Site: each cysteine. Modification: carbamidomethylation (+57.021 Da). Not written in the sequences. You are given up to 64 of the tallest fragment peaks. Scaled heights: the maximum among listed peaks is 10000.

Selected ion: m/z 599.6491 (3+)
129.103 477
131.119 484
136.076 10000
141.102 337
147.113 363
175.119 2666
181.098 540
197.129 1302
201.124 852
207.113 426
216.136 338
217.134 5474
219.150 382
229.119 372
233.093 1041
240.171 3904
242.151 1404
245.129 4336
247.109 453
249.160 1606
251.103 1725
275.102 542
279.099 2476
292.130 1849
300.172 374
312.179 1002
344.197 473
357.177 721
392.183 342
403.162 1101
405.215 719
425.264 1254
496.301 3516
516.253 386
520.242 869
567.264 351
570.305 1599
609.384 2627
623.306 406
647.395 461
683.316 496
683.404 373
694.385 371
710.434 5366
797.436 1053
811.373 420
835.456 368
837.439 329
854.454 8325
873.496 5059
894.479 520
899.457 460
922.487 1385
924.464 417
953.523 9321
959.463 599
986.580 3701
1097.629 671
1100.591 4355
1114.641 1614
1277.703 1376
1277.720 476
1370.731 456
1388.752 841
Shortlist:
#1 YDLQYQLYTLALHR (confident, 99%)
Monoisotopic mass: 1795.9257 Da; Mass error: -0.1 ppm; Explained intensity: 46%; Precursor neutral mass: 1795.925 Da; Order not fixed by the main ion series: Y1-D2
Ion assignments: 136.076 immonium Y, 175.119 y1+, 201.124 int DL-CO, 229.119 int DL, 242.151 int LQ, 251.103 a2+, 279.099 b2+, 292.130 int QY, 312.179 y2+, 357.177 int DLQ, 392.183 b3+, 405.215 int LQY, 425.264 y3+, 496.301 y4+, 520.242 b4+, 609.384 y5+, 694.385 y11-H2O++, 710.434 y6+, 873.496 y7+, 986.580 y8+, 1114.641 y9+, 1277.703 y10+

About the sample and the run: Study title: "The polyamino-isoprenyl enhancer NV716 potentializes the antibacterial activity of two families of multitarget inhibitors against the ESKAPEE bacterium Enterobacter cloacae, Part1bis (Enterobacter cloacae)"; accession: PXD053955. Species: Enterobacter cloacae. Experimental condition: strain: ATCC 23355; material: cell lysate; extract: streptavidin enrichment of click-labelled proteins. Proteins were subjected to digestion with trypsin. MS/MS acquired on Q Exactive Plus. Fragment m/z values are singly charged equivalents where a charge could be assigned, and as recorded otherwise.